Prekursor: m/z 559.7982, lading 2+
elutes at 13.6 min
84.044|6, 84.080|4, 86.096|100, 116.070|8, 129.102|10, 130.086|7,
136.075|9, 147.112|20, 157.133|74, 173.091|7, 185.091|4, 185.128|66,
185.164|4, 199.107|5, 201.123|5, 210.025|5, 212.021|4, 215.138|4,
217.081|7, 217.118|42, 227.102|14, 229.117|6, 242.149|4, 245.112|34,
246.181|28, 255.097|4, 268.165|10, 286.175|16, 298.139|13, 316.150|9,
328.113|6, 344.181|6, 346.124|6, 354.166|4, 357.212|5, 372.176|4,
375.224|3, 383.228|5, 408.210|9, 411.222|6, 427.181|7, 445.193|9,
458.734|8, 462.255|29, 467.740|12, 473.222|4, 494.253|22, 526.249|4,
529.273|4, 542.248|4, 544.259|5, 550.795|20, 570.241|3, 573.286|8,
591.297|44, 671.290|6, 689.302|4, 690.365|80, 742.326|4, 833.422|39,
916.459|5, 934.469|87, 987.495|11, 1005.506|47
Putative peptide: IATE(me)VESEVK
Certainty: 0.90
Theoretical neutral mass: 1117.5867 Da; Backbone bonds with an ion: 9 of 9; Observed mass: 1117.582 Da
Marked peaks:
84.044	E-H2O immonium
84.080	K-NH3 immonium
86.096	L/I immonium
129.102	y1-H2O
130.086	y1-NH3
147.112	y1
157.133	a2
173.091	internal AT
185.128	b2
201.123	internal VE-CO
217.081	internal ES
217.118	internal TE(me)-CO
227.102	internal TE(me)-H2O
229.117	internal VE
245.112	internal TE(me)
246.181	y2
268.165	b3-H2O
286.175	b3
298.139	internal ATE(me)-H2O
316.150	internal ATE(me)
328.113	internal ESE-H2O
344.181	internal TE(me)V
346.124	internal ESE
354.166	internal E(me)VE-H2O
357.212	y3-H2O
372.176	internal E(me)VE
375.224	y3
408.210	y7-H2O^2
411.222	b4-H2O
445.193	internal VESE
458.734	y8-H2O^2
462.255	y4
467.740	y8^2
473.222	internal TE(me)VE
494.253	y9-H2O^2
550.795	parent-H2O^2
573.286	y5-H2O
591.297	y5
690.365	y6
833.422	y7
916.459	y8-H2O
934.469	y8
987.495	y9-H2O
1005.506	y9

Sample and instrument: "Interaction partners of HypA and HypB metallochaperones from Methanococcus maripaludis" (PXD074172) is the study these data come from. Taxonomy: Methanococcus maripaludis. Sample details: material: Strep-Tactin affinity-purified protein complexes. Cleaved with trypsin. Data were collected on Orbitrap Fusion Lumos.